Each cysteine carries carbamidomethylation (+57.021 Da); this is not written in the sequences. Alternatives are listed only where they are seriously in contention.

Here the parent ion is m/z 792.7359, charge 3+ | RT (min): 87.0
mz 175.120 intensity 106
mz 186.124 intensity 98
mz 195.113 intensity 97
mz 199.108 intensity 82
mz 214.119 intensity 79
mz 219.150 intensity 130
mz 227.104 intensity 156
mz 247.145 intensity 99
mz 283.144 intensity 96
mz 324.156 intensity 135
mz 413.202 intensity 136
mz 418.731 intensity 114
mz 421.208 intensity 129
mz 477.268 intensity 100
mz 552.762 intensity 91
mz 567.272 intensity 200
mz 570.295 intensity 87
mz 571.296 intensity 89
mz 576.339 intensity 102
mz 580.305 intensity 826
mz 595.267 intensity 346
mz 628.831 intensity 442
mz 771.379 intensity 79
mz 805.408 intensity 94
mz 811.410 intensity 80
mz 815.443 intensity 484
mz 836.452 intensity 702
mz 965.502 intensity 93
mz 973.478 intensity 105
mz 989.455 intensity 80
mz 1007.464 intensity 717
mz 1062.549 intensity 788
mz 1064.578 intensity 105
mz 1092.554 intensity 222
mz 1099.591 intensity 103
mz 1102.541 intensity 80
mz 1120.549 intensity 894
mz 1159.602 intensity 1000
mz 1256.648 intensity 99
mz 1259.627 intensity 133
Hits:
1. FYFHPISDLPPPEPYVQTTK, probability 0.99
Calculated monoisotopic mass: 2375.1838 Da
Explained intensity: 81%
Bond coverage: 10 of 19
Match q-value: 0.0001
Protein: WAS/WASL-interacting protein family member 1 (WIPF1, O43516)
Position in protein: 454-473
Ions assigned:
ion	m/z
y4	477.268
y5	576.339
y7	836.452
y7++	418.731
y8	965.502
y9	1062.549
y10	1159.602
y10++	580.305
y11	1256.648
y11++	628.831
b4	595.267
b6	805.408
b8	1007.464
b9	1120.549
y10-H2O++	571.296
b8-H2O	989.455
b9-H2O	1102.541
a2	283.144
a4	567.272
a9	1092.554
internal PP	195.113
internal PE-CO	199.108
internal PE	227.104
internal PPE	324.156
internal PISD	413.202
internal PPPE	421.208

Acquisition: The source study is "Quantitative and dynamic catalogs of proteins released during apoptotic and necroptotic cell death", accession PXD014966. Origin (species): Homo sapiens. Sample details: time: 7 h; method: label-free. The proteins underwent trypsin digestion. For these spectra the fragmentation method was HCD.